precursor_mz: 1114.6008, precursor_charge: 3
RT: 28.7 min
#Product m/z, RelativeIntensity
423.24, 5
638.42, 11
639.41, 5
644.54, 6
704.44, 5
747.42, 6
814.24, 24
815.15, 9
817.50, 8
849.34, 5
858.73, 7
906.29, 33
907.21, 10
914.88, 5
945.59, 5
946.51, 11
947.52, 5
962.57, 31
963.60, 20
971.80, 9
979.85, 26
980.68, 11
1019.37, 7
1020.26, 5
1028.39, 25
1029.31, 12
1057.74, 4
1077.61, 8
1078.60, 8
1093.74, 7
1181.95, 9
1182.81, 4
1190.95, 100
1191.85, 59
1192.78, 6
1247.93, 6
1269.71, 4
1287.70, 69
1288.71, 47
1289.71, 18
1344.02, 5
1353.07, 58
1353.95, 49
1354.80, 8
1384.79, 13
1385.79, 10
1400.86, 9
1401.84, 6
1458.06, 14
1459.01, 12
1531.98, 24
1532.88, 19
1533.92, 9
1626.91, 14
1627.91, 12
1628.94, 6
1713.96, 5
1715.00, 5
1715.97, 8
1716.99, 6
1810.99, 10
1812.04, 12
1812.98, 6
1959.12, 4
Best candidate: AKDIPIPNLPPLDFPSPELPLMELSEDILK
Estimated probability: 0.99
Modifications: none
Formula: C155H249N33O46S
Matched intensity: 71%
Cleavages seen: 14 of 29
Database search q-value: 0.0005
Neutral mass: 3340.781 Da
Residues whose order the peaks leave open: A1-I4, P5-I6, P7-L9, L12-D13, P17-E18, P20-L21, S25-K30
Peak assignments: 638.42 [b6] | 639.41 [b6 M+1] | 644.54 [y11++] | 704.44 [y6] | 814.24 [y14++] | 817.50 [y7] | 858.73 [b16++] | 906.29 [y16++] | 945.59 [b9-NH3] | 946.51 [y8] | 947.52 [y8 M+1] | 962.57 [b9] | 963.60 [b9 M+1] | 971.80 [b18++] | 979.85 [y17++] | 1028.39 [b19++ or y18-H2O++] | 1077.61 [y9] | 1093.74 [y19++] | 1190.95 [y21++] | 1287.70 [y11] | 1288.71 [y11 M+1] | 1353.07 [y24++] | 1384.79 [b13] | 1385.79 [b13 M+1] | 1400.86 [y12] | 1401.84 [y12 M+1] | 1458.06 [y26++] | 1531.98 [b14] | 1532.88 [b14 M+1] | 1626.91 [y14] | 1627.91 [y14 M+1] | 1628.94 [b15] | 1713.96 [y15] | 1715.00 [y15 M+1] | 1715.97 [b16] | 1716.99 [b16 M+1] | 1810.99 [y16] | 1812.04 [y16 M+1]

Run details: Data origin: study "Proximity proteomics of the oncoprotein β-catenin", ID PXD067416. The sample under study is from Homo sapiens. Sample conditions: strain: HEK293T; material: cells, streptavidin pull-down of biotinylated proteins; genotype: BioID-CTNNB1 fusion, transient; treatment: biotin; dose: 50 µM biotin; time: 18 h biotin labelling; medium: DMEM with 10% fetal bovine serum. Protease used: trypsin. The instrument was LTQ Orbitrap Velos, and the fragmentation method was CID. Fragment m/z values are accurate only to about 0.5.